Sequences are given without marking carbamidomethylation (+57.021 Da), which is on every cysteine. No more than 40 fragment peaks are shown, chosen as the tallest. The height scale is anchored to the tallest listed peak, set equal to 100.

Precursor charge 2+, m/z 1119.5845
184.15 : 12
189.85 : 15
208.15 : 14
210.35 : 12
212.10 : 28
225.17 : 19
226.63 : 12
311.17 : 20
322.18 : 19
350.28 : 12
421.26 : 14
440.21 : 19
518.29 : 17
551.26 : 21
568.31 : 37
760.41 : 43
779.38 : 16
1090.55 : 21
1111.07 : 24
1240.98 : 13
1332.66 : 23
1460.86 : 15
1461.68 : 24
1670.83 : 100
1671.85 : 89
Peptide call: KPNVEPLQLENTDIELTER [highly likely, 90%]
PTMs: none; Formula: C96H160N26O35; Calculated monoisotopic mass: 2237.1539 Da; Precursor error: +0.2 ppm; Matched intensity: 53%; Backbone bonds with an ion: 5 of 18; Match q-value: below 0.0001; Species: Streptococcus pneumoniae; Precursor neutral mass: 2237.154 Da; Order taken from the database: K1-E5, P6-Q8, L9-E10, N11-D13, I14-E15, L16-R19
Fragment matches: b2-H2O at 208.15 | int(PN) at 212.10 | int(PNV) at 311.17 | b4-H2O at 421.26 | y4 at 518.29 | b5 at 568.31 | y6 at 760.41 | y9 at 1090.55 | p-NH3^2 at 1111.07 | y11 at 1332.66 | y14 at 1670.83

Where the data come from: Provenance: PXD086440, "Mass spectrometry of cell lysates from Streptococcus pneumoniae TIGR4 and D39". Species in the dataset: Streptococcus pneumoniae TIGR4 and Streptococcus pneumoniae D39. The peptides result from digestion with trypsin. Instrument used: Q Exactive HF.